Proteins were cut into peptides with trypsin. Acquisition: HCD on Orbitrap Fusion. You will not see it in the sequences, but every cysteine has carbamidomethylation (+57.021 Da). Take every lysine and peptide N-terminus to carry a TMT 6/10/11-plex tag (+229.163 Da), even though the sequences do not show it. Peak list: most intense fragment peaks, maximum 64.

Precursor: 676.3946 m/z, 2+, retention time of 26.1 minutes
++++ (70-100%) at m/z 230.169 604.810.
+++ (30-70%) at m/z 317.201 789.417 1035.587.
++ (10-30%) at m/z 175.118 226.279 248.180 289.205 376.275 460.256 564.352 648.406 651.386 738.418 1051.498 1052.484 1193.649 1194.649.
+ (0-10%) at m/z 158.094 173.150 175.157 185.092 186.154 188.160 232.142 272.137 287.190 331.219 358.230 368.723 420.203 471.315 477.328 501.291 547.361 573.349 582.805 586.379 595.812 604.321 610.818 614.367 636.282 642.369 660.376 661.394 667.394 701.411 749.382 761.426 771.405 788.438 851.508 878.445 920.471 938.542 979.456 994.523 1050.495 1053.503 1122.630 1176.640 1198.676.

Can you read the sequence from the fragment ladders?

Charge 2+ and m/z 676.3946 put the neutral mass of the precursor at 1350.775 Da.

y ladder, read from the C-terminal end, beginning with water plus a proton (19.018):
y1 376.275: +357.257 = K(+229.16)
y2 477.328: +101.053 = T
y3 564.352: +87.024 = S
y4 651.386: +87.034 = S
y5 738.418: +87.032 = S
y6 851.508: +113.090 = L/I
y7 938.542: +87.034 = S
y8 1035.587: +97.045 = P
From the last y ion up to MH+: 316.19 = S with the terminal +229.16

b ladder, read from the N-terminal end, beginning with a proton (1.007):
b1 317.201: +316.194 = S with the terminal +229.16
b3 501.291: +184.090 = a mass that would fit P + S
b4 614.367: +113.076 = L/I
b5 701.411: +87.044 = S
b6 788.438: +87.027 = S
From the final b ion to the full peptide (MH+, water subtracted): 545.33 = an unread stretch

The matching sequence is SPSLSSSTK, which has a calculated mass of 1350.776 Da. The masses do not tell L from I, so that choice is not read from the ladders.

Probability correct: 99%
Assignments: 230.169 (intact tag), 289.205 (a1), 317.201 (b1), 376.275 (y1), 477.328 (y2), 501.291 (b3), 564.352 (y3), 586.379 (a4), 614.367 (b4), 651.386 (y4), 667.394 (precursor-H2O++), 701.411 (b5), 738.418 (y5), 788.438 (b6), 851.508 (y6), 938.542 (y7), 1035.587 (y8)